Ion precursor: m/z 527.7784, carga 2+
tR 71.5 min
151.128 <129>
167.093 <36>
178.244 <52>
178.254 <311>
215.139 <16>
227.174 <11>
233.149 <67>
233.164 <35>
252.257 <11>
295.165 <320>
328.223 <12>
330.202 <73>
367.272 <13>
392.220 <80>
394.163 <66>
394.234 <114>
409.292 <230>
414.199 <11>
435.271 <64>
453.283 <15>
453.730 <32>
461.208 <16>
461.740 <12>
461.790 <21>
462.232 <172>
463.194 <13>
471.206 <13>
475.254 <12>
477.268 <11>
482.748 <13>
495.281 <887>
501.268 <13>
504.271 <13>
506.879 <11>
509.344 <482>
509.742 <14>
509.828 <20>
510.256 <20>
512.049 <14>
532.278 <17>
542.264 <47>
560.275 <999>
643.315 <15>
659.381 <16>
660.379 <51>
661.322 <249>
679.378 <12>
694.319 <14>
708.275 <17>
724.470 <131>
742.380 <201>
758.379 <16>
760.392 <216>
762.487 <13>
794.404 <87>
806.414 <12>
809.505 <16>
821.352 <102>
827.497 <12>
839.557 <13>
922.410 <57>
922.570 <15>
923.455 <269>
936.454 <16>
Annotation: 295.165: y2 +YL; 394.234: y3 +V; 495.281: y4 +T; 461.208: b4; 560.275: b5 +V; 661.322: b6 +T; 760.392: b7 +V; 923.455: b8 +Y; 477.268: y4-H2O; 542.264: b5-H2O; 643.315: b6-H2O; 742.380: b7-H2O; 532.278: a5
Peptide matches:
1) ALM(ox)EVTVYL | very high, 99%
Modified residues: oxidation on M3
Formula: C48H79N9O15S
Share of listed intensity explained: 55%
Bonds covered: 5 of 8
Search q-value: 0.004

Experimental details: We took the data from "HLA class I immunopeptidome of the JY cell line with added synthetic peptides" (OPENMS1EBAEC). Sample source (organism): Homo sapiens. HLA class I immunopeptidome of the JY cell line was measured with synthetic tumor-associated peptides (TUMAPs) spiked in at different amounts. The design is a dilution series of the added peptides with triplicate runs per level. Sample details: strain: JY cell line. Data were acquired on peptides that had not been treated with a protease. Fragmentation type: CID.